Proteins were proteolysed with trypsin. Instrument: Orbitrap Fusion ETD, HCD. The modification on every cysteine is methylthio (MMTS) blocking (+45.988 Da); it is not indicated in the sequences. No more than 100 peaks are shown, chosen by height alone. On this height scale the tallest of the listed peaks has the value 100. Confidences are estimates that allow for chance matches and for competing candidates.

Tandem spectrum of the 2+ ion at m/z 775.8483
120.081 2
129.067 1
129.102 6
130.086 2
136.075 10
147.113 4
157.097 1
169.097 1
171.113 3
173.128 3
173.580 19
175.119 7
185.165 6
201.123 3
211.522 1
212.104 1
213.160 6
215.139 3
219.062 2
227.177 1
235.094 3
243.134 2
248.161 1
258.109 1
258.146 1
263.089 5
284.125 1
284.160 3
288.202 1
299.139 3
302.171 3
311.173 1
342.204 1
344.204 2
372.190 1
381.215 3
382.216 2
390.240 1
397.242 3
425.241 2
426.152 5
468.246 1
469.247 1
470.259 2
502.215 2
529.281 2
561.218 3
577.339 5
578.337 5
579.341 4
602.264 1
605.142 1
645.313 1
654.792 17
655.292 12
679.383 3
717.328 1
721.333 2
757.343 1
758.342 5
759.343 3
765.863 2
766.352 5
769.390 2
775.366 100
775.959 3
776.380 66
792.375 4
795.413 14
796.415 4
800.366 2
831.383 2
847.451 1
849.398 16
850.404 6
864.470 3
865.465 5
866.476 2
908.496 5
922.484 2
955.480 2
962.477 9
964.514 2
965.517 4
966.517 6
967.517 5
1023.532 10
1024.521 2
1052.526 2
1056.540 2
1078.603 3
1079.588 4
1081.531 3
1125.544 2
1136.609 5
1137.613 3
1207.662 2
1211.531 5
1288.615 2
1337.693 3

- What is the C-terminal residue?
  It is lysine (K).

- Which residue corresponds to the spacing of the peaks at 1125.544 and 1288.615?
  The match is tyrosine (Y): gap 163.071, residue mass 163.063.

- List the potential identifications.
  LCYYIGATDDAATK, probability 0.99

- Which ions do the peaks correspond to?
  147.113: y_1
248.161: y_2
390.240: y_4
721.333: y_7
792.375: y_8
849.398: y_9
962.477: y_10
1125.544: y_11
1288.615: y_12
263.089: b_2
426.152: b_3
129.102: y_1-H2O
130.086: y_1-NH3
302.171: y_3-NH3
831.383: y_9-H2O
235.094: a_2
258.109: internal DAA
136.075: Y immonium
850.404: y_9 isotope